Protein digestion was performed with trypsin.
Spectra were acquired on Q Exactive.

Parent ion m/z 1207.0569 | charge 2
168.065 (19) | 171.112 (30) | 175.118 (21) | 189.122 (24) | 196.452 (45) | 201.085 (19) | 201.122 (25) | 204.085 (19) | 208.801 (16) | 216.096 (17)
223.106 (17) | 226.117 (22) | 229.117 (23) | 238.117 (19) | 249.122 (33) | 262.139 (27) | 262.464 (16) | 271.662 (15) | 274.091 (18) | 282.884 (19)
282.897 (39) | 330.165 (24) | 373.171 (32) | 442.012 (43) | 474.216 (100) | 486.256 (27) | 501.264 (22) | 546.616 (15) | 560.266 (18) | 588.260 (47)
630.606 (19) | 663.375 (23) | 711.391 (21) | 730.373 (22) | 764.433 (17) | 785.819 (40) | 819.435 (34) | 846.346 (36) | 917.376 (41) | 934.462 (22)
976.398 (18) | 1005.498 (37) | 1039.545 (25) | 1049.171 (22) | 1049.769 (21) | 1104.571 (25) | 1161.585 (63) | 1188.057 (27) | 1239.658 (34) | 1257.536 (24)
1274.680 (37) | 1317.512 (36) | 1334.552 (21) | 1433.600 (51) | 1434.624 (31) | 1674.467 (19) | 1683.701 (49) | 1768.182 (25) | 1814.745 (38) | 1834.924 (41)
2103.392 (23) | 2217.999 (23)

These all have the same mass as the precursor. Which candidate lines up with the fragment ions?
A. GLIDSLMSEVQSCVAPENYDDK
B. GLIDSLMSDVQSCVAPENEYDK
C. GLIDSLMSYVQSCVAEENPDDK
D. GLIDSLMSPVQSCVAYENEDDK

The answer is GLIDSLMSYVQSCVAEENPDDK, option C.

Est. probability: 99%
Explained peaks: 474.22 y4 | 1433.60 y13 | 1683.70 y15 | 588.26 y5 | 917.38 y8 | 1814.75 y16 | 846.35 y7 | 1317.51 y12-NH3 | 171.11 b2 | 262.14 y2 | 486.26 b5 | 730.37 b7 | 1334.55 y12